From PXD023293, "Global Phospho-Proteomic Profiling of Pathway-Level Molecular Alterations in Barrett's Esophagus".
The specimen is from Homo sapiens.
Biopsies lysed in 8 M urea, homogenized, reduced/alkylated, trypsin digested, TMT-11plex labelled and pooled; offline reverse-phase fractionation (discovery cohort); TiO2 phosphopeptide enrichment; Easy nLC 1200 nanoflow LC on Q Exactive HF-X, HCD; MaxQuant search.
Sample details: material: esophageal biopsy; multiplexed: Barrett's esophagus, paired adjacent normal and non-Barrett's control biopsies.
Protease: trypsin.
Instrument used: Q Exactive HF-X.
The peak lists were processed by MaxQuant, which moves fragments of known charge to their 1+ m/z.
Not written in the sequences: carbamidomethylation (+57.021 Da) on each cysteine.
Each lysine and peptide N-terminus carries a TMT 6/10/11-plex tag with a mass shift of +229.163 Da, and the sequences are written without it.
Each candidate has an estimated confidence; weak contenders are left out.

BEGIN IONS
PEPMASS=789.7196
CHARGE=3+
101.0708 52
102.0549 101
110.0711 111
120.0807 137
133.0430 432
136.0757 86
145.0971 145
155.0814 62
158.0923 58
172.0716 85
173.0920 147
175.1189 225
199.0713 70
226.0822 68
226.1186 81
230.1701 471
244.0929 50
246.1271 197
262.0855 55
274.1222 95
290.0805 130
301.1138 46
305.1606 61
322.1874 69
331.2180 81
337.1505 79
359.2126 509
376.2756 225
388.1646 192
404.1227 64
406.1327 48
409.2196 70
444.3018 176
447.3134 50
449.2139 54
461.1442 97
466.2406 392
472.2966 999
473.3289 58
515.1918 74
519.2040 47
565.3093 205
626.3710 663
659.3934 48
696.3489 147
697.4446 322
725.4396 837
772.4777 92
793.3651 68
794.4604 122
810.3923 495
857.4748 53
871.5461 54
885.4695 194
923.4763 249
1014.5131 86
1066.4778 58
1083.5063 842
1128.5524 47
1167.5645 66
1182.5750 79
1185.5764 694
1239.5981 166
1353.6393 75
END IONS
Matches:
1. EIPGVCENGVCINMVGSFR	high
Mods: only the fixed ones | Formula: C97[13C]4H164N27[15N]O31S3 | Mass error: -0.6 ppm | Intensity explained: 87% | Taxon: Homo sapiens | Neutral mass: 2366.137 Da | Order taken from the database: P3-G4
Explained peaks:
* 175.1189 = y1
* 322.1874 = y2
* 409.2196 = y3
* 466.2406 = y4
* 565.3093 = y5
* 696.3489 = y6
* 810.3923 = y7
* 923.4763 = y8
* 1083.5063 = y9
* 1182.5750 = y10
* 1239.5981 = y11
* 1353.6393 = y12
* 359.2126 = b1
* 472.2966 = b2
* 626.3710 = b4
* 725.4396 = b5
* 885.4695 = b6
* 1014.5131 = b7
* 1128.5524 = b8
* 1185.5764 = b9
* 158.0923 = y1-NH3
* 305.1606 = y2-NH3
* 449.2139 = y4-NH3
* 793.3651 = y7-NH3
* 1066.4778 = y9-NH3
* 1167.5645 = b9-H2O
* 331.2180 = a1
* 444.3018 = a2
* 697.4446 = a5
* 857.4748 = a6
* 155.0814 = internal PG
* 172.0716 = internal NG
* 226.0822 = internal EN-H2O
* 244.0929 = internal EN
* 246.1271 = internal CI-CO
* 262.0855 = internal CE-CO
* 274.1222 = internal CI
* 290.0805 = internal CE
* 301.1138 = internal ENG
* 388.1646 = internal CIN
* 404.1227 = internal CEN
* 461.1442 = internal CENG
* 519.2040 = internal CINM
* 102.0549 = immonium E
* 120.0807 = immonium F
* 133.0430 = immonium C(cam)
* 230.1701 = whole tag